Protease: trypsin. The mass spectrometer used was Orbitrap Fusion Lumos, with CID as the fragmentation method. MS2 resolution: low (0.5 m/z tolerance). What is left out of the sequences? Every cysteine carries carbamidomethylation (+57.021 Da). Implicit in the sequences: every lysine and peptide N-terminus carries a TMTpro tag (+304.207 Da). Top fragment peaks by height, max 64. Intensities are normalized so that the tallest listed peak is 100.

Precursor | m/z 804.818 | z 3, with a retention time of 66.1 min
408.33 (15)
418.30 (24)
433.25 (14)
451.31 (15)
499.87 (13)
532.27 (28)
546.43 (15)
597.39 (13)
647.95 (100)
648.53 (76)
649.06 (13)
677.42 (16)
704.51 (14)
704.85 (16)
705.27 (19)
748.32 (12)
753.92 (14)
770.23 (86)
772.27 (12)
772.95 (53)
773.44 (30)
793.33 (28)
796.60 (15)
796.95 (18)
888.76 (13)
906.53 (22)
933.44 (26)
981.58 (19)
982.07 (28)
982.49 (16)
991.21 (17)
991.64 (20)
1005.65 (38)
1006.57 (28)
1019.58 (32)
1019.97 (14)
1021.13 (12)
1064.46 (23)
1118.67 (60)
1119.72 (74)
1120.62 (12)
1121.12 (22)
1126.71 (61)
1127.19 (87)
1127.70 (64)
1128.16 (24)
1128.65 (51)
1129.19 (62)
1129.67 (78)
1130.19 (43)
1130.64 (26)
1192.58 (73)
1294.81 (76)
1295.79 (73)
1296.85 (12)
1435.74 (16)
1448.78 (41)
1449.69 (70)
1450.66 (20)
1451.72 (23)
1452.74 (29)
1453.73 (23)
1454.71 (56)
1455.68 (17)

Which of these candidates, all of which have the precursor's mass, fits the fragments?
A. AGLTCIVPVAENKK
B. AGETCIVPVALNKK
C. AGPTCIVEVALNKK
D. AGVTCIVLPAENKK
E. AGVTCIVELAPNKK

D, that is, AGVTCIVLPAENKK.

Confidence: very high
Assignments:
| m/z | ion |
|---|---|
| 433.25 | b(2) |
| 451.31 | y(1) |
| 532.27 | b(3) |
| 647.95 | y(6)^2 |
| 704.85 | y(7)^2 |
| 753.92 | y(8)^2 |
| 793.33 | b(5) |
| 906.53 | b(6) |
| 981.58 | b(13)^2 or y(12)-18^2 |
| 1005.65 | b(7) |
| 1006.57 | b(7) isotope |
| 1019.58 | y(13)^2 |
| 1118.67 | b(8) |
| 1126.71 | y(4) |
| 1294.81 | y(6) |
| 1295.79 | y(6) isotope |